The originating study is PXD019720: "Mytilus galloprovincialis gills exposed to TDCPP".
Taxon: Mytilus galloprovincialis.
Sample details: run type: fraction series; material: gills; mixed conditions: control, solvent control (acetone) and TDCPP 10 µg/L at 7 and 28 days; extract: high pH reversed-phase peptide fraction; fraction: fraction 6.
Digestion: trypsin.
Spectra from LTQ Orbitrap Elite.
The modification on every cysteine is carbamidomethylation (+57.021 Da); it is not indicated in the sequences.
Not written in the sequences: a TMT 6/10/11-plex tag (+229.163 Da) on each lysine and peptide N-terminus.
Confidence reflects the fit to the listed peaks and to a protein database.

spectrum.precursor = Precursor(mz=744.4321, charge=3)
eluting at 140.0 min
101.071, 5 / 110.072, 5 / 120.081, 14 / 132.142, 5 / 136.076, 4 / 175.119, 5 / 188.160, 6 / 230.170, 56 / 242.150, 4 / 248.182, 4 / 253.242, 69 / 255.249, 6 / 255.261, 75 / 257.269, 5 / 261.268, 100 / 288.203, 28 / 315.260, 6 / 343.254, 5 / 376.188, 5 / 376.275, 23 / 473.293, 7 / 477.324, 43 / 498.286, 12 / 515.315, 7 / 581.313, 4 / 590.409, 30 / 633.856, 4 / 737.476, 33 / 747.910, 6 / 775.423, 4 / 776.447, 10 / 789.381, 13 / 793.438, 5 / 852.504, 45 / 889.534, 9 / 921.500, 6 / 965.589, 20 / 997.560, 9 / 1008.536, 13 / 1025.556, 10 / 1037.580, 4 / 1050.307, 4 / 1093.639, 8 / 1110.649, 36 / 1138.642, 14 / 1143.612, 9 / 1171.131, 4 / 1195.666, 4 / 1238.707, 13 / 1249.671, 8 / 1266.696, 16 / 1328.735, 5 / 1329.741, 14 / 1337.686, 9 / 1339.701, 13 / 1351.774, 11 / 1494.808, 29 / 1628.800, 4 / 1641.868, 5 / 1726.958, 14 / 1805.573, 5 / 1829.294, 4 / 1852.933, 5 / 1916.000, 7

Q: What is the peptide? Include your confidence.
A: ERPPTQSLQIDFLTK - 99%

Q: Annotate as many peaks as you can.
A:
imm. Q: 101.071
imm. F: 120.081
intact tag: 230.170
int. IDF: 376.188
y1: 376.275
y2: 477.324
b2-NH3: 498.286
b2: 515.315
y3: 590.409
b9++: 633.856
y4: 737.476
b11++: 747.910
b5-NH3: 793.438
y5: 852.504
b6-NH3: 921.500
y6: 965.589
a7: 997.560
b7-NH3: 1008.536
b7: 1025.556
y7: 1093.639
a8: 1110.649
b8: 1138.642
a9: 1238.707
b9-NH3: 1249.671
b9: 1266.696
b11: 1494.808
b12: 1641.868